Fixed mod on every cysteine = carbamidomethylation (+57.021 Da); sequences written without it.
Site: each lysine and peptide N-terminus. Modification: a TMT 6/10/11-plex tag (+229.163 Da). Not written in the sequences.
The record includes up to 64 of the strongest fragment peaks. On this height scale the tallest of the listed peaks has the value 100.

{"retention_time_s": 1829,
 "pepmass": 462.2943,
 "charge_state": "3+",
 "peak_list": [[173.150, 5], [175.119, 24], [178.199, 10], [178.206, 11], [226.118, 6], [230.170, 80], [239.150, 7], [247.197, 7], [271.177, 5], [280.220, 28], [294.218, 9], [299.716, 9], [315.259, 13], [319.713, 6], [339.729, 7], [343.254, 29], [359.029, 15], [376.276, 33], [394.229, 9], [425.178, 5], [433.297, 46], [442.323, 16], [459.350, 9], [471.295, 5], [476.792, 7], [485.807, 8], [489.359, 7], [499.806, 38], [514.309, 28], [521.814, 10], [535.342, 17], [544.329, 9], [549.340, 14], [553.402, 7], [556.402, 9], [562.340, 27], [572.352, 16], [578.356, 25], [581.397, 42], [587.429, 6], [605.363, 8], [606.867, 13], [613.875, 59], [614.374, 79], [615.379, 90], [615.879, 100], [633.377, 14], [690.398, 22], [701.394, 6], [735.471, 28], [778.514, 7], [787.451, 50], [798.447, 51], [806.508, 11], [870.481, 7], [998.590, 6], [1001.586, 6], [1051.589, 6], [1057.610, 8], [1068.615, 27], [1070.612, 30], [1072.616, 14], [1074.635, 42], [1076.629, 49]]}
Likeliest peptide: IVRPGAEGK (prob. 99%)
Mods: only the fixed ones
Formula: C56[13C]8H111N15[15N]2O16
Error: +0.5 ppm
Share of listed intensity explained: 33%
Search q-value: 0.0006
Protein match: Protein OS-9 (Os9, Q8K2C7)
Taxon: Mus musculus
Precursor neutral mass: 1383.861 Da
Order not shown by the fragments: none
Fragment matches: 376.276 y1, 433.297 y2, 562.340 y3, 633.377 y4, 690.398 y5, 787.451 y6, 394.229 y6++, 521.814 y8++, 343.254 b1, 442.323 b2, 299.716 b3++, 476.792 b7++, 544.329 y3-H2O, 581.397 b3-NH3, 339.729 b4-NH3++, 735.471 b5-NH3, 806.508 b6-NH3, 315.259 a1, 226.118 internal PGA, 230.170 tag ion

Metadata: Sample origin: Mus musculus. Conditions of this sample: run type: fraction series; material: liver; genotype: Hlcs floxed; time: 24 h fasted; tmt mix: eGFP-injected control and iCre-injected Hlcs liver knockout; fraction: 7. Proteins were subjected to digestion with trypsin. Instrument: Orbitrap Fusion Lumos (fragmentation by HCD).